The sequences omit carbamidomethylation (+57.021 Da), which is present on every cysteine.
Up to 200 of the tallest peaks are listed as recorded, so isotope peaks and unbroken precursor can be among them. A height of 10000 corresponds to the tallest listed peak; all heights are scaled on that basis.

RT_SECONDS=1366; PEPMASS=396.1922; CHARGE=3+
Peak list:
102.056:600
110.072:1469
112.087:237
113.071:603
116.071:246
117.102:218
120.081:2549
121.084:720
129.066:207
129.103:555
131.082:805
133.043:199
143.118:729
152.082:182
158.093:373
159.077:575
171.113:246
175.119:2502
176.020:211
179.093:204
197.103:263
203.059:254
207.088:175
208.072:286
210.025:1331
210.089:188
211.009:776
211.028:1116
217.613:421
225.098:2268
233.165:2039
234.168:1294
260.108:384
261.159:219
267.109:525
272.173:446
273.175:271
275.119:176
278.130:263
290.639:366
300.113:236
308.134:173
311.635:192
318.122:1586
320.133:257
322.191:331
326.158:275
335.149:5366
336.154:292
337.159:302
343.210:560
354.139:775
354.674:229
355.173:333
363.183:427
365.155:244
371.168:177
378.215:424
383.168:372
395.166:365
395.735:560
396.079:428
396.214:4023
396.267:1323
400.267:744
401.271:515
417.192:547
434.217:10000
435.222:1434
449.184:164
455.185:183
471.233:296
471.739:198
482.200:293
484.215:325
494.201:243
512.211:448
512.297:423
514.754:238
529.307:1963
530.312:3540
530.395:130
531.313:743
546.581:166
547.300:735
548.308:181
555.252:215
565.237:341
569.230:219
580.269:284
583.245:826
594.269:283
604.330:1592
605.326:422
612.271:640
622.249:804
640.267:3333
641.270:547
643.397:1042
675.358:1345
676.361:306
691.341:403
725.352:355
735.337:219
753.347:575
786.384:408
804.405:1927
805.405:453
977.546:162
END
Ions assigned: 175.119 (y1), 335.149 (y2), 434.217 (y3), 217.613 (y3(2+)), 547.300 (y4), 604.330 (y5), 675.358 (y6), 804.405 (y7), 471.233 (y8(2+)), 514.754 (y9(2+)), 159.077 (b2), 383.168 (b4), 512.211 (b5), 583.245 (b6), 640.267 (b7), 753.347 (b8), 158.093 (y1-NH3), 318.122 (y2-NH3), 417.192 (y3-NH3), 786.384 (y7-H2O), 365.155 (b4-H2O), 494.201 (b5-H2O), 565.237 (b6-H2O), 622.249 (b7-H2O), 311.635 (b7-H2O(2+)), 735.337 (b8-H2O), 131.082 (a2), 355.173 (a4), 484.215 (a5), 555.252 (a6), 612.271 (a7), 725.352 (a8), 129.066 (internal AG), 143.118 (internal GI-CO), 171.113 (internal GI), 197.103 (internal SH-CO), 207.088 (internal SH-H2O), 225.098 (internal SH), 260.108 (internal VC), 267.109 (internal HE), 354.139 (internal SHE), 395.166 (internal HEAG), 455.185 (internal TSHE), 102.056 (Imm-E), 110.072 (Imm-H), 112.087 (Imm-R-NH3), 133.043 (Imm-C(cam)), 336.154 (y2 M+1), 435.222 (y3 M+1), 471.739 (y8(2+) M+1), 548.308 (y4 M+1), 641.270 (b7 M+1), 676.361 (y6 M+1), 805.405 (y7 M+1)
Sequences that fit: {"GTSHEAGIVCR": 0.99}
PTMs: only the fixed ones
Precursor mass error: -1.1 ppm
Bonds covered: 9 of 10
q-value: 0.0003
Protein: Cholesteryl ester transfer protein (CETP, P11597)
Residues: 21-31
Protein's organism: Homo sapiens

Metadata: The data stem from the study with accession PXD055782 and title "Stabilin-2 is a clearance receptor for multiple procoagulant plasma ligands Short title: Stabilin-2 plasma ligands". Organism: Homo sapiens. The sample: material: cultured cells incubated with human plasma; treatment: human plasma and biotin (TurboID proximity labeling); extract: streptavidin pull-down of biotinylated proteins. Enzyme: trypsin. MS/MS on Q Exactive, fragmentation by HCD.